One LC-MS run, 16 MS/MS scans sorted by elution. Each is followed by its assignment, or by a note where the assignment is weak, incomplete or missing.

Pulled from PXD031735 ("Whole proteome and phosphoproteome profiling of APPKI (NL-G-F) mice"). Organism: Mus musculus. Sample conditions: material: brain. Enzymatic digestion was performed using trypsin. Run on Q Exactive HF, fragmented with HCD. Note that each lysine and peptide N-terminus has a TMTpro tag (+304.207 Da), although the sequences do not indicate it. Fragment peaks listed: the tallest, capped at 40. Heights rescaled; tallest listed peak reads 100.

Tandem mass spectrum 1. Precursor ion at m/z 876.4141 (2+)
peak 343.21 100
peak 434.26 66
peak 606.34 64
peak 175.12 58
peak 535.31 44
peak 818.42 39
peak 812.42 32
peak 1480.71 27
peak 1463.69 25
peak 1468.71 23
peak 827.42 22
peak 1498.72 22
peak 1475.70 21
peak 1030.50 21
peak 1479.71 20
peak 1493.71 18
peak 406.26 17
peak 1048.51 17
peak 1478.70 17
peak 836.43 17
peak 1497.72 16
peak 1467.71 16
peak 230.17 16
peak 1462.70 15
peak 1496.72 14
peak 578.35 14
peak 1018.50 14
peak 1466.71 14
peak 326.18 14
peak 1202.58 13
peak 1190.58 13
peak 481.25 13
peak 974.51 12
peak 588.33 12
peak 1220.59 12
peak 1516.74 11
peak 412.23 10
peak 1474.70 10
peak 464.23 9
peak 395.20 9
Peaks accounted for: 175.12 = y1; 326.18 = y3-NH3; 343.21 = y3; 406.26 = a1; 412.23 = y4-H3PO4; 434.26 = b1; 535.31 = b2; 578.35 = a3; 588.33 = b3-H2O; 606.34 = b3; 827.42 = prec-H3PO4++; 974.51 = b7-H2O; 1048.51 = y10-H3PO4; 1220.59 = y12-H3PO4
Rank 1: ETAPTSTYSS[Phospho]PAR
Estimated confidence: fairly confident
Mods: phosphorylation on S10; Cleavages seen: 5 of 12; Protein: Heat shock 70 kDa protein 12A (Hspa12a, Q8K0U4); Protein positions: 15-27

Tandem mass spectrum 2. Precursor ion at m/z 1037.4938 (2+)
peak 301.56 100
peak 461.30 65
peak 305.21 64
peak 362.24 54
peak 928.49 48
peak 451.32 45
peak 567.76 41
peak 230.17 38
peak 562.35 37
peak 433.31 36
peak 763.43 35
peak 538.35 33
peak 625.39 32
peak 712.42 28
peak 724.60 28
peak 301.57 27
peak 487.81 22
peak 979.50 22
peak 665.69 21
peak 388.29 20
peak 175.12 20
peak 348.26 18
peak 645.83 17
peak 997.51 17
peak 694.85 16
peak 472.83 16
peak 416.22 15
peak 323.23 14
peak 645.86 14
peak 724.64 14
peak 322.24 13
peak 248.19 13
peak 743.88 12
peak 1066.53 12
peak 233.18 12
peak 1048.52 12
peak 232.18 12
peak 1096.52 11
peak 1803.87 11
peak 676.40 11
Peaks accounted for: 305.21 = whole tag; 362.24 = b1; 433.31 = a2; 451.32 = y1; 461.30 = b2; 538.35 = y2; 562.35 = b3; 625.39 = y3; 712.42 = y4; 763.43 = b5; 928.49 = y6; 1048.52 = b8-H3PO4
Rank 1: GVTSNTS[Phospho]DSESSSK
Estimated confidence: tentative
Runners-up: GVTSNT[Phospho]SDSESSSK, doubtful; GVTSNTSDS[Phospho]ESSSK, doubtful
The fragments leave the site open.
Protein: Disks large homolog 3 (Dlg3, P70175); Protein positions: 626-639

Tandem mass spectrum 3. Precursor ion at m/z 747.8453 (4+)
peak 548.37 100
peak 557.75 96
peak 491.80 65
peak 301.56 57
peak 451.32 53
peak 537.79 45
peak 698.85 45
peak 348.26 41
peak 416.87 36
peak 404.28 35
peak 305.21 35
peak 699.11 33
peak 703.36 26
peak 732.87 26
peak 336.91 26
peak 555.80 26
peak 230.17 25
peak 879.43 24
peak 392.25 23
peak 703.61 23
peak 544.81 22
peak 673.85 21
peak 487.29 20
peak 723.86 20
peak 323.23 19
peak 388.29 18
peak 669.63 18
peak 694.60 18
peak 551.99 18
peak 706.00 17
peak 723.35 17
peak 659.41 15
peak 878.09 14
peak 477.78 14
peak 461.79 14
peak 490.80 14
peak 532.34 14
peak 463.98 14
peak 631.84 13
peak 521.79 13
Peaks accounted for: 305.21 = whole tag; 404.28 = b1; 451.32 = y1; 487.29 = y6-H3PO4++; 532.34 = b2; 544.81 = y7-H3PO4++; 548.37 = y2; 659.41 = y3-H2O; 673.85 = y9-H3PO4++; 723.35 = prec-H3PO4++++; 723.86 = b10-H3PO4++
Rank 1: VQS[Phospho]QEETRSDEEDRAS[Phospho]EPK
Estimated confidence: leaning
Runners-up: VQSQEETRS[Phospho]DEEDRAS[Phospho]EPK, doubtful
The fragments leave the site open.
Protein: Zinc finger CCCH domain-containing protein 18 (Zc3h18, Q0P678); Protein positions: 56-74

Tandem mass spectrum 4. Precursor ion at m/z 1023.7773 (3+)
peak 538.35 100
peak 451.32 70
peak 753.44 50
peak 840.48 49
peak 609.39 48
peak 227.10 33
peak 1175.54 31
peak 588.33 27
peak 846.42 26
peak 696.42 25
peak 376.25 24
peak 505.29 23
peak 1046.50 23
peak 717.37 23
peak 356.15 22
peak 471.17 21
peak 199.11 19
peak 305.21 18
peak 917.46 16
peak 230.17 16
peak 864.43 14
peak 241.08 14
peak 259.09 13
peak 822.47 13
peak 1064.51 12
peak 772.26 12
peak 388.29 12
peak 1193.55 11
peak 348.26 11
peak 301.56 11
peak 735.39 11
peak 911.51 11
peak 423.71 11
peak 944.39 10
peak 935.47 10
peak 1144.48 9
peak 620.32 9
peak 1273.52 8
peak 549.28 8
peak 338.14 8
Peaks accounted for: 199.11 = internal-EP-CO; 227.10 = internal-EP; 241.08 = internal-EE-H2O; 259.09 = internal-EE; 305.21 = whole tag; 338.14 = internal-EEP-H2O; 348.26 = a1; 356.15 = internal-EEP; 376.25 = b1; 451.32 = y1; 471.17 = internal-PEED; 505.29 = b2; 538.35 = y2; 588.33 = b3-H3PO4; 609.39 = y3; 696.42 = y4; 717.37 = b4-H3PO4; 753.44 = y5; 822.47 = y6-H2O; 840.48 = y6; 846.42 = b5-H3PO4; 911.51 = y7; 917.46 = b6-H3PO4; 944.39 = b5; 1046.50 = b7-H3PO4; 1144.48 = b7; 1175.54 = b8-H3PO4; 1273.52 = b8
Rank 1: AET[Phospho]EEAEEPEEDGEDNASGSASK
Estimated confidence: confident
Mods: phosphorylation on T3; Cleavages seen: 12 of 22; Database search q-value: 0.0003; Protein: Microtubule-associated protein 1B (Map1b, P14873); Protein positions: 943-965

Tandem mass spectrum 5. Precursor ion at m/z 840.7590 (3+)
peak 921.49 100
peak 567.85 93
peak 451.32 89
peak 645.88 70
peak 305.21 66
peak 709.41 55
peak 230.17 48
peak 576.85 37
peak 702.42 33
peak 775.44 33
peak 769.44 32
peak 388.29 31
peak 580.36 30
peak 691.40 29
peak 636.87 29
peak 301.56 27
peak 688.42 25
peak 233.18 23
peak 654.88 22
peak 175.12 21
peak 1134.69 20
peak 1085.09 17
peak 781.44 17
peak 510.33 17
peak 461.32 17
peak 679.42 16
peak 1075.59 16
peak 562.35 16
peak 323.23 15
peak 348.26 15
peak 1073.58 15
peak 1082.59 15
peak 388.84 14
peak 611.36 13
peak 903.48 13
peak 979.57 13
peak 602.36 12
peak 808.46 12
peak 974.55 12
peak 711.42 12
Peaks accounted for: 305.21 = whole tag; 451.32 = y1; 461.32 = b1; 510.33 = b4-H3PO4++; 562.35 = y2-H2O; 567.85 = b5-H3PO4++; 580.36 = y2; 611.36 = b6-H3PO4++; 691.40 = y3-H2O; 709.41 = y3; 903.48 = y5-H2O; 921.49 = y5; 1134.69 = b5-H3PO4
Rank 1: RKGS[Phospho]DSS[Phospho]IPDEEK
Estimated confidence: fairly confident
Runners-up: RKGSDS[Phospho]S[Phospho]IPDEEK, doubtful; RKGS[Phospho]DS[Phospho]SIPDEEK, doubtful
The fragments leave the site open.
Mods: phosphorylation on S4 and phosphorylation on S7; Cleavages seen: 5 of 12; Protein: Probable JmjC domain-containing histone demethylation protein 2C (Jmjd1c, Q69ZK6); Protein positions: 132-144

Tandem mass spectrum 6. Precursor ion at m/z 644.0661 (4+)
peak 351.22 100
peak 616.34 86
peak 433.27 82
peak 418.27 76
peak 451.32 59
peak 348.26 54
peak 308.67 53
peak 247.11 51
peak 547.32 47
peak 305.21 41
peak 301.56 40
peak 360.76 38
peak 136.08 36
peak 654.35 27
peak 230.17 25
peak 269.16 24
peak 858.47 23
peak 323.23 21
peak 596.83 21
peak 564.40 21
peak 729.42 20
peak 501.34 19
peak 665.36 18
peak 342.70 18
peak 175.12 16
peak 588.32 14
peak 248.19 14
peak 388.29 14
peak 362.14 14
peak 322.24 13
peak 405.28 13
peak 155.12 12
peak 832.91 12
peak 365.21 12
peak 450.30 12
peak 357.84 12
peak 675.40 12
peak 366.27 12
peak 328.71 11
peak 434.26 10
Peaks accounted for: 136.08 = immonium Y; 305.21 = whole tag; 360.76 = y3++; 405.28 = a1; 418.27 = y4++; 433.27 = b1; 451.32 = y1; 547.32 = b2; 564.40 = y2; 588.32 = y7-NH3++; 596.83 = y7++; 616.34 = b3-H3PO4; 654.35 = y8++; 729.42 = b4-H3PO4; 858.47 = b5-H3PO4
Rank 1: QNS[Phospho]LEYM[Oxidation]DQNDDRLK
Estimated confidence: fairly confident
Mods: phosphorylation on S3 and oxidation on M7; Cleavages seen: 8 of 14; Protein: Hepatic and glial cell adhesion molecule (Hepacam, Q640R3); Protein positions: 278-292

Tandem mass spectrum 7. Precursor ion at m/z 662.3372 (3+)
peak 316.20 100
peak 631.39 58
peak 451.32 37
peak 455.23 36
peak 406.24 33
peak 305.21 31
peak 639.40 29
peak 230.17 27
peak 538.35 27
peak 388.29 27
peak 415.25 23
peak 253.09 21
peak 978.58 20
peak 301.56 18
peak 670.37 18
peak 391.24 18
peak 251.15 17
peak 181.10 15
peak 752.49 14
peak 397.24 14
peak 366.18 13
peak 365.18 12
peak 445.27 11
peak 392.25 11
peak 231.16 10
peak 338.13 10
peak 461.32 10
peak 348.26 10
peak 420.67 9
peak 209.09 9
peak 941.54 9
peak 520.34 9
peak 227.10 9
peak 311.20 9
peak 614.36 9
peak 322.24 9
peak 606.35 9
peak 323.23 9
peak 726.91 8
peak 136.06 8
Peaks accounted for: 209.09 = internal-PE-H2O; 227.10 = internal-PE; 231.16 = b1++; 305.21 = whole tag; 316.20 = b3-H3PO4++; 365.18 = b3++; 451.32 = y1; 455.23 = b5-H3PO4++; 461.32 = b1; 520.34 = y2-H2O; 538.35 = y2; 631.39 = b3-H3PO4; 639.40 = y3; 752.49 = y4; 978.58 = y6
Rank 1: RST[Phospho]PT[Phospho]PELTSK
Estimated confidence: fairly confident
Runners-up: RS[Phospho]TPT[Phospho]PELTSK, doubtful
The fragments leave the site open.
Mods: phosphorylation on T3 and phosphorylation on T5; Cleavages seen: 7 of 10; Protein: SH3-containing GRB2-like protein 3-interacting protein 1 (Sgip1, Q8VD37); Protein positions: 178-188

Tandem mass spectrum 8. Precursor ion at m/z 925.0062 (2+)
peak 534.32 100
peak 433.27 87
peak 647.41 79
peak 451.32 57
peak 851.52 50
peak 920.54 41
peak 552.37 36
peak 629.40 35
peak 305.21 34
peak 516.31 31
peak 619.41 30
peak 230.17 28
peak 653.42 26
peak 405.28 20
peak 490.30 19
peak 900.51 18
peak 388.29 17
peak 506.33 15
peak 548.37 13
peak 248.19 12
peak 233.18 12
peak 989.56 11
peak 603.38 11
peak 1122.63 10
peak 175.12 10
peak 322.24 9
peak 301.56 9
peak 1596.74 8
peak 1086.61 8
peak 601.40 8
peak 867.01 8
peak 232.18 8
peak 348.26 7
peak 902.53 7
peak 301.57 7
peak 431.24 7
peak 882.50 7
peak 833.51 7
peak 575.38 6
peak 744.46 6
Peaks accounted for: 305.21 = whole tag; 405.28 = a1; 433.27 = b1; 451.32 = y1; 506.33 = a2; 516.31 = b2-H2O; 534.32 = b2; 552.37 = y2; 619.41 = a3; 629.40 = b3-H2O; 647.41 = b3; 653.42 = y3; 744.46 = b4; 833.51 = y5-H2O; 851.52 = y5; 900.51 = b6-H3PO4; 920.54 = y6-H3PO4
Rank 1: QTLPSS[Phospho]PTTTK
Estimated confidence: fairly confident
Runners-up: QTLPS[Phospho]SPTTTK, doubtful
The fragments leave the site open.
Mods: phosphorylation on S6; Cleavages seen: 8 of 10; Protein: RNA-binding protein Nova-1 (Nova1, Q9JKN6); Protein positions: 149-159

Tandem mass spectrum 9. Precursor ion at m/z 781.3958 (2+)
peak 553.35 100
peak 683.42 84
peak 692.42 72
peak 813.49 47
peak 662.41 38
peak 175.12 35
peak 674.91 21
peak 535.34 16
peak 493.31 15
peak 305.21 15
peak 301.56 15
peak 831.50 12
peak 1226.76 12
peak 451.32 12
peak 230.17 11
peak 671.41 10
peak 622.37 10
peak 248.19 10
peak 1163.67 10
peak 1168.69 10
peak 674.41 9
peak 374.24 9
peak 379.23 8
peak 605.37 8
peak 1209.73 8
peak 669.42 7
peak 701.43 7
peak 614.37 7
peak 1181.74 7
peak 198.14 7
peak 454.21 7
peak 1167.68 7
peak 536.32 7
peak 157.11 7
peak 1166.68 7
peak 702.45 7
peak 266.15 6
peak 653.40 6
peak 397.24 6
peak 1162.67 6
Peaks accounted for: 157.11 = y1-H2O; 175.12 = y1; 266.15 = internal-PPA; 305.21 = whole tag; 379.23 = internal-PPAI; 536.32 = y5-NH3; 553.35 = y5; 622.37 = y6-H3PO4
Rank 1: S[Phospho]LTRS[Phospho]PPAIR
Estimated confidence: leaning
Runners-up: SLT[Phospho]RS[Phospho]PPAIR, doubtful
The fragments leave the site open.
Protein: Serine/arginine repetitive matrix protein 2 (Srrm2, Q8BTI8); Protein positions: 2019-2028

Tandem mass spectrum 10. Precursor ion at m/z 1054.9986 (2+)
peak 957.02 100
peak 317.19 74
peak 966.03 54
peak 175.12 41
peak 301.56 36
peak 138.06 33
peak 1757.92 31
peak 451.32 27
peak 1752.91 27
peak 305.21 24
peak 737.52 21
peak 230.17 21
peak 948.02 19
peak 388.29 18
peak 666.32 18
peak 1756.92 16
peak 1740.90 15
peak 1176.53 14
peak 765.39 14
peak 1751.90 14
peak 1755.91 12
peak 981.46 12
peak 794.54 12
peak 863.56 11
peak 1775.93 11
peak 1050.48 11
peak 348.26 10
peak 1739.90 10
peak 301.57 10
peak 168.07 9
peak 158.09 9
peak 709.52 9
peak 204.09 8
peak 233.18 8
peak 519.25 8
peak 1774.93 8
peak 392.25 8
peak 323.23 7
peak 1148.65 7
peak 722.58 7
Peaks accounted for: 158.09 = y1-NH3; 175.12 = y1; 305.21 = whole tag; 317.19 = y3; 519.25 = y5; 666.32 = y6; 709.52 = a1; 737.52 = b1; 765.39 = y7; 794.54 = b2; 863.56 = b3-H3PO4; 981.46 = y9; 1050.48 = y10-H3PO4
Rank 1: KGS[Phospho]S[Phospho]SEVFSDAAR
Estimated confidence: fairly confident
Mods: phosphorylation on S3 and phosphorylation on S4; Cleavages seen: 8 of 12; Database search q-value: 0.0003; Protein: Rho GTPase-activating protein 21 (Arhgap21, Q6DFV3); Protein positions: 916-928

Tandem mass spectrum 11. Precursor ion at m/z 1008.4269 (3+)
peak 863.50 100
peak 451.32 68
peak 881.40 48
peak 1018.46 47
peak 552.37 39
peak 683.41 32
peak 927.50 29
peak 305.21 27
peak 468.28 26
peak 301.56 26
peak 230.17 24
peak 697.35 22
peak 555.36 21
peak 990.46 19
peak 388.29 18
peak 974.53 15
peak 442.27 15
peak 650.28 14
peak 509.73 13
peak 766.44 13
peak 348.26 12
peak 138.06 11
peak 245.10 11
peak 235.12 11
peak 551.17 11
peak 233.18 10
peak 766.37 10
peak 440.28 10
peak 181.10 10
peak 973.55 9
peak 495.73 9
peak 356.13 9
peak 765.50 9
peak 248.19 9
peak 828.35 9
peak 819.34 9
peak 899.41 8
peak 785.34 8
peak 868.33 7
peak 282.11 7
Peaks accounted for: 235.12 = internal-HP; 245.10 = internal-PM[Oxidation]; 305.21 = whole tag; 440.28 = a1; 451.32 = y1; 468.28 = b1; 509.73 = b7-H3PO4++; 552.37 = y2; 683.41 = y3; 697.35 = b4; 766.37 = b5-H3PO4; 766.44 = y4-CH4SO; 863.50 = y5-CH4SO; 881.40 = b6-H3PO4; 927.50 = y5; 1018.46 = b7-H3PO4
Rank 1: YGGDS[Phospho]DHPSDGETS[Phospho]VQPM[Oxidation]MTK
Estimated confidence: tentative
Runners-up: YGGDS[Phospho]DHPS[Phospho]DGETSVQPM[Oxidation]MTK, doubtful; YGGDS[Phospho]DHPSDGET[Phospho]SVQPM[Oxidation]MTK, doubtful
The fragments leave the site open.
Protein: Microprocessor complex subunit DGCR8 (Dgcr8, Q9EQM6); Protein positions: 267-287

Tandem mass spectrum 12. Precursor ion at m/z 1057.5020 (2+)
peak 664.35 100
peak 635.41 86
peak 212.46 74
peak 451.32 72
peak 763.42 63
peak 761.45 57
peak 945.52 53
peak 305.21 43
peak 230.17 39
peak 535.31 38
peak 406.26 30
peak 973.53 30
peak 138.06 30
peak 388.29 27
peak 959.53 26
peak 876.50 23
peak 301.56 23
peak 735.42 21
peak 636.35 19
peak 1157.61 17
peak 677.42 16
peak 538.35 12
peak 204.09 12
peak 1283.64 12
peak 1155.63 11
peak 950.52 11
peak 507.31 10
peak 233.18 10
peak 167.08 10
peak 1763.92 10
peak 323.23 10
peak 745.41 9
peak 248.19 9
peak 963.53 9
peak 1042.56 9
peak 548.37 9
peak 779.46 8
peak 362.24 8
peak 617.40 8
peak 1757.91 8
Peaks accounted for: 305.21 = whole tag; 406.26 = b1; 451.32 = y1; 507.31 = a2; 535.31 = b2; 538.35 = y2; 617.40 = y3-H2O; 635.41 = y3; 636.35 = a3; 664.35 = b3; 735.42 = a4; 745.41 = b4-H2O; 761.45 = y5-H3PO4; 763.42 = b4; 876.50 = b5; 945.52 = b6-H3PO4; 973.53 = y7-H3PO4; 1157.61 = b8-H3PO4
Rank 1: TEEVLS[Phospho]PDGS[Phospho]PSK
Estimated confidence: confident
Mods: phosphorylation on S6 and phosphorylation on S10; Cleavages seen: 8 of 12; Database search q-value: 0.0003; Protein: Gamma-adducin (Add3, Q9QYB5); Protein positions: 668-680

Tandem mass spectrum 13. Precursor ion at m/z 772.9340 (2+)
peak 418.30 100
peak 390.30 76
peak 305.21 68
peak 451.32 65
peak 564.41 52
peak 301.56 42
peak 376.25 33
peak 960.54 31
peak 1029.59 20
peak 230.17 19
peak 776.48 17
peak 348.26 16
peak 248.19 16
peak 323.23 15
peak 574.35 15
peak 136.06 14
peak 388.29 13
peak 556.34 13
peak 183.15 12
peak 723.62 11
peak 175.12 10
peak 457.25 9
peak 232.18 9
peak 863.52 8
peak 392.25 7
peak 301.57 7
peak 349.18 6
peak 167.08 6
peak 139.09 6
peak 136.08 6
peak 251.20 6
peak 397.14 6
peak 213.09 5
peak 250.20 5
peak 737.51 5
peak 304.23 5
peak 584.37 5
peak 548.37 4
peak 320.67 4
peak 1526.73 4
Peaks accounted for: 213.09 = internal-PD; 305.21 = whole tag; 390.30 = a1; 418.30 = b1; 451.32 = y1; 564.41 = y2; 584.37 = b3-H3PO4; 776.48 = y4; 863.52 = y5; 1029.59 = y7-H3PO4
Rank 1: IPS[Phospho]SPDLK
Estimated confidence: fairly confident
Mods: phosphorylation on S3; Cleavages seen: 5 of 7; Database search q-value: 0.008; Protein: Potassium voltage-gated channel subfamily A member 2 (Kcna2, P63141); Protein positions: 438-445

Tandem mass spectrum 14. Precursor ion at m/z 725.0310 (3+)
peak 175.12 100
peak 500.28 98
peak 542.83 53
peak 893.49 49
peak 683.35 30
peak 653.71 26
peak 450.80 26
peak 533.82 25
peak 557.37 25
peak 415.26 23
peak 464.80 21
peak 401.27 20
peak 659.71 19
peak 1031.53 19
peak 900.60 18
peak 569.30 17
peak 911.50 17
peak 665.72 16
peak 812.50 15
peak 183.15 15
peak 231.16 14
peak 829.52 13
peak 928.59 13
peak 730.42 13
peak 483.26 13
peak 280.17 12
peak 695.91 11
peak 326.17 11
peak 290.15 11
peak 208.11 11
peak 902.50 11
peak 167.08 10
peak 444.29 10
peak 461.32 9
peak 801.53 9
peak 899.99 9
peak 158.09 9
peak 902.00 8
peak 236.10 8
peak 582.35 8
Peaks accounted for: 158.09 = y1-NH3; 175.12 = y1; 231.16 = b1++; 290.15 = y2; 326.17 = internal-PLD; 415.26 = b5++; 461.32 = b1; 464.80 = b6++; 483.26 = y4-NH3; 500.28 = y4; 542.83 = b8-H3PO4++; 557.37 = b2-NH3; 569.30 = y5-H3PO4; 683.35 = y6-H3PO4; 801.53 = a5; 812.50 = b5-NH3; 829.52 = b5; 893.49 = y8-H3PO4; 900.60 = a6; 928.59 = b6
Rank 1: RIPSAVSS[Phospho]PLNS[Phospho]PLDR
Estimated confidence: fairly confident
Runners-up: RIPSAVS[Phospho]SPLNS[Phospho]PLDR, doubtful
The fragments leave the site open.
Mods: phosphorylation on S8 and phosphorylation on S12; Cleavages seen: 6 of 15; Protein: Nuclear pore complex protein Nup153 (Nup153, E9Q3G8); Protein positions: 328-343

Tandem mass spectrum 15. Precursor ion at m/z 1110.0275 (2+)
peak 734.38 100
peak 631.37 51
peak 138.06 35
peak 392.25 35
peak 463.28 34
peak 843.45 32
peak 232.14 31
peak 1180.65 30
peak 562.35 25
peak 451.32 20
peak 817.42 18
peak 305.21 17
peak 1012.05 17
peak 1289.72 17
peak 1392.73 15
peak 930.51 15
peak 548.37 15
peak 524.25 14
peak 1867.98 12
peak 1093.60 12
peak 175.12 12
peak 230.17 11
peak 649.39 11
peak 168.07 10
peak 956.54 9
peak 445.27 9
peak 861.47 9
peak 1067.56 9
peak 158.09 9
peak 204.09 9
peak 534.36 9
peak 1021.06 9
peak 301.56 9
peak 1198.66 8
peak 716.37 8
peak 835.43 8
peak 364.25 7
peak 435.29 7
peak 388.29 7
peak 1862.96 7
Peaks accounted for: 158.09 = y1-NH3; 175.12 = y1; 232.14 = y2; 305.21 = whole tag; 364.25 = a1; 392.25 = b1; 435.29 = a2; 445.27 = b2-H2O; 463.28 = b2; 524.25 = y4; 534.36 = a3; 562.35 = b3; 631.37 = b4-H3PO4; 716.37 = y6-H2O; 734.38 = y6; 817.42 = y7-H3PO4; 843.45 = b6-H3PO4; 930.51 = y8-H3PO4; 956.54 = b7-H3PO4; 1067.56 = y9-H3PO4; 1093.60 = b8-H3PO4; 1180.65 = y10-H3PO4; 1392.73 = y12-H3PO4
Rank 1: SAVS[Phospho]PDLHIT[Phospho]PIYEGR
Estimated confidence: confident
Mods: phosphorylation on S4 and phosphorylation on T10; Cleavages seen: 7 of 15; Protein: Plakophilin-4 (Pkp4, Q68FH0); Protein positions: 402-417

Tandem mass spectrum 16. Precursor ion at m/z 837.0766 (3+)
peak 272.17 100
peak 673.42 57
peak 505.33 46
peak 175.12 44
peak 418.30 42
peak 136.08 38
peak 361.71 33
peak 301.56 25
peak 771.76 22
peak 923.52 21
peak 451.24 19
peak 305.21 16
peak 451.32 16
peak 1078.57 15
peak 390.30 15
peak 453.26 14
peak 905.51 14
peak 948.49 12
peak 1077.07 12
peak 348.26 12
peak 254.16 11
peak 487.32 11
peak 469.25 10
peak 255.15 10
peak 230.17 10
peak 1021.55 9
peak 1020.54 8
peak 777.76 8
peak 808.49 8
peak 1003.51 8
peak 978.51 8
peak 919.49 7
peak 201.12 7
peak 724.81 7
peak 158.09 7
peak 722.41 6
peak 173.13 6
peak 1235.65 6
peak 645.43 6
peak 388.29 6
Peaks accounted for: 136.08 = immonium Y; 158.09 = y1-NH3; 173.13 = internal-SL-CO; 175.12 = y1; 201.12 = internal-SL; 254.16 = y2-H2O; 255.15 = y2-NH3; 272.17 = y2; 305.21 = whole tag; 361.71 = y6-H3PO4++; 390.30 = a1; 418.30 = b1; 469.25 = y4-H3PO4; 487.32 = b2-H2O; 505.33 = b2; 645.43 = a4; 673.42 = b4; 722.41 = y6-H3PO4; 905.51 = b6-H2O; 923.52 = b6
Rank 1: LSPAYSLGSLTGAS[Phospho]PRQS[Phospho]PR
Estimated confidence: leaning
Runners-up: LSPAYSLGS[Phospho]LTGASPRQS[Phospho]PR, doubtful
The fragments leave the site open.